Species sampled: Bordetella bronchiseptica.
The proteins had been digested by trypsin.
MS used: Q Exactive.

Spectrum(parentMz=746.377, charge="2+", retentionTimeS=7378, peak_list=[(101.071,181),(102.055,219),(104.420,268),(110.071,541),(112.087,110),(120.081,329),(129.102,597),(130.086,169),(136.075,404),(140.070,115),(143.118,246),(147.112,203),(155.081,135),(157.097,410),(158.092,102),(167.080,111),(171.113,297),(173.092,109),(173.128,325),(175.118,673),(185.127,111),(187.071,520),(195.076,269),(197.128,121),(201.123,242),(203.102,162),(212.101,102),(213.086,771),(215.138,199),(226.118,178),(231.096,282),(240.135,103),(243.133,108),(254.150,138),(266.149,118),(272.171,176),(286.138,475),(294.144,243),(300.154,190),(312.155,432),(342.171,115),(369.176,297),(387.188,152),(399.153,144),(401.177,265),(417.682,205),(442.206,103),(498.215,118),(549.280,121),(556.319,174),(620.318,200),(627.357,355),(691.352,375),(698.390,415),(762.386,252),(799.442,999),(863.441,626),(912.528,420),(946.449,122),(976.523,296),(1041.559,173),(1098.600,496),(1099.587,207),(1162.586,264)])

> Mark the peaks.
Imm-Q 101.07, a1 102.06, Imm-R-NH3 112.09, y1-NH3 158.09, y1 175.12, a2 203.10, b2-H2O 213.09, b2 231.10, int(VGE) 286.14, int(GEI) 300.15, b3-H2O 312.16, b4-H2O 369.18, b4 387.19, b5-H2O 498.22, y4 549.28, y5-CH4SO 556.32, y5 620.32, y6-CH4SO 627.36, y6 691.35, y7-CH4SO 698.39, y7 762.39, y8-CH4SO 799.44, y8 863.44, y9-CH4SO 912.53, y9 976.52, y11 1162.59

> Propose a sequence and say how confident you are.
ETVGEITAAAQVM[+15.9949]R
Probability correct: 0.99

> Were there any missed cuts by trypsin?
No site was missed.

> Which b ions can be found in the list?
b2 and b4.

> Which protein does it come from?
Anthranilate phosphoribosyltransferase (trpD, Q7WEK7), residues 52 to 65.

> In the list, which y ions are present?
y1, y4, y5, y6, y7, y8, y9 and y11.